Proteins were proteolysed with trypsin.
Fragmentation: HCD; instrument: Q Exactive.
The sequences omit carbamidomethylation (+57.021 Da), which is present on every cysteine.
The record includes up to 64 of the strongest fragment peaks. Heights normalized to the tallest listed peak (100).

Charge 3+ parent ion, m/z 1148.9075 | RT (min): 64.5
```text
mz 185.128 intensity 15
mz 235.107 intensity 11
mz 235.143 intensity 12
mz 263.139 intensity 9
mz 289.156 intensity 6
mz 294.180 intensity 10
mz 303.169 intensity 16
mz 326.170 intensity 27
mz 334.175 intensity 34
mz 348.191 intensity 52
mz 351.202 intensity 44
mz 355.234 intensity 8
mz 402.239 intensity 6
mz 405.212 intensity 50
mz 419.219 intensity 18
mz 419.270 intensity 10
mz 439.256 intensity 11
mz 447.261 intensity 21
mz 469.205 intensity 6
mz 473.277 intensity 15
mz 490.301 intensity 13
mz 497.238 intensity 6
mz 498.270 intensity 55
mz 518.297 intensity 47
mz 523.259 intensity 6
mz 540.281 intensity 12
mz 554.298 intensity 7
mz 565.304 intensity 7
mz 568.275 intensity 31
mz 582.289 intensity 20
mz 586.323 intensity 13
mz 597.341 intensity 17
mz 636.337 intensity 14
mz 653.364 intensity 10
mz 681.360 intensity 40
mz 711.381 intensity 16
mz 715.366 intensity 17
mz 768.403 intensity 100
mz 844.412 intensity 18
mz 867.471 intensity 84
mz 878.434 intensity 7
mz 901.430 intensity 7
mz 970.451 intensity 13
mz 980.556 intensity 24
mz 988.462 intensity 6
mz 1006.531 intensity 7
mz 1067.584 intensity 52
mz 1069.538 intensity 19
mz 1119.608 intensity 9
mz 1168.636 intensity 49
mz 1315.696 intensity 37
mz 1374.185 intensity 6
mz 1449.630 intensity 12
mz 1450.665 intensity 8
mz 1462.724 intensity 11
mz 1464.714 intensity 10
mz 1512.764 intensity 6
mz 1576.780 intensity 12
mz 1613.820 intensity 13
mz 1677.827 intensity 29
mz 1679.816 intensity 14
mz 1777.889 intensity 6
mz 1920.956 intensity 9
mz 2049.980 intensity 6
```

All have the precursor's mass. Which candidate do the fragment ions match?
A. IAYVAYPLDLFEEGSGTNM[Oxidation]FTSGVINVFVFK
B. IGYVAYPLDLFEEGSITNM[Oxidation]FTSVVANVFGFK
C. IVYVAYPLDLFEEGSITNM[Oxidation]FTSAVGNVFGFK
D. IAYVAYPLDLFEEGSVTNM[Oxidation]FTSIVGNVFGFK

Result: D, IAYVAYPLDLFEEGSVTNM[Oxidation]FTSIVGNVFGFK. Compare the matched b and y ions: 10 for A, 13 for B, 7 for C and 23 for D.

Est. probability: 99%
Ion assignments:
768.40  y7
867.47  y8
498.27  y4
348.19  b3
1067.58  y10
405.21  int(AYVA)
1168.64  y11
518.30  b5
351.20  y3
681.36  b6
1315.70  y12
334.18  y3-NH3
1677.83  y15
326.17  int(PLD)
980.56  y9
447.26  b4
597.34  y5
715.37  int(PLDLFE)
711.38  y6
185.13  b2
1613.82  y15-CH4SO
490.30  a5
586.32  int(PLDLF)
1576.78  y14
235.14  int(YV-CO)
439.26  int(PLDL)
235.11  int(AY)
1462.72  y13
653.36  a6
294.18  y2
1920.96  y18
1119.61  b10
263.14  int(YV)
1006.53  b9
2049.98  y19
497.24  int(YVAY)